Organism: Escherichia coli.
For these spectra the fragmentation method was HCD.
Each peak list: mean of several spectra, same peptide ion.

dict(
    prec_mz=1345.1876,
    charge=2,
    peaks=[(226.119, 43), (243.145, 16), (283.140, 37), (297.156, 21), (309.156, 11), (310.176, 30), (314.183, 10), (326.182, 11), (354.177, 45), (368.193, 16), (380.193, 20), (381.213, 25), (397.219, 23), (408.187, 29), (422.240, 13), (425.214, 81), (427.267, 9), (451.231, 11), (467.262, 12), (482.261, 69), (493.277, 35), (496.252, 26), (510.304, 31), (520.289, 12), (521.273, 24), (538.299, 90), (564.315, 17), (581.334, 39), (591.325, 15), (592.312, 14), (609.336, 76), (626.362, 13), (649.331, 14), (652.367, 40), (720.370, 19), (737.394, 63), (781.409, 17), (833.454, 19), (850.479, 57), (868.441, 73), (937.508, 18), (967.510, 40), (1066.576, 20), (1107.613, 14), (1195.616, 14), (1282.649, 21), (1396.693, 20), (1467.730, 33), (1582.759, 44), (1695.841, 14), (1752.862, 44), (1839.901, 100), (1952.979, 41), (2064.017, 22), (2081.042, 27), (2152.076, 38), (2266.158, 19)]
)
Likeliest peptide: GPQAALAQISGLDANSEVVSEAVTAYK [almost certain]
Modifications: none
Bond coverage: 23 of 26
Protein: Mannitol-1-phosphate 5-dehydrogenase (mtlD, P09424)
Protein's organism: Escherichia coli
Order not fixed by the main ion series: G1-Q3, Y26-K27
Peak assignments:
226.12,PQ internal
283.14,b_3
297.16,PQA internal
310.18,y_2
326.18,a_4
354.18,b_4
368.19,PQAA internal
381.21,y_3
397.22,a_5
408.19,b_5-NH3
425.21,b_5
482.26,y_4
510.30,a_6
520.29,b_6-H2O
521.27,b_6-NH3
538.30,b_6
581.33,y_5
591.33,b_7-H2O
592.31,b_7-NH3
609.34,b_7
652.37,y_6
720.37,b_8-NH3
737.39,b_8
781.41,y_7
833.45,b_9-NH3
850.48,b_9
868.44,y_8
937.51,b_10
967.51,y_9
1066.58,y_10
1107.61,b_12
1195.62,y_11
1282.65,y_12
1396.69,y_13
1467.73,y_14
1582.76,y_15
1695.84,y_16
1752.86,y_17
1839.90,y_18
1952.98,y_19
2064.02,y_20-NH3
2081.04,y_20
2152.08,y_21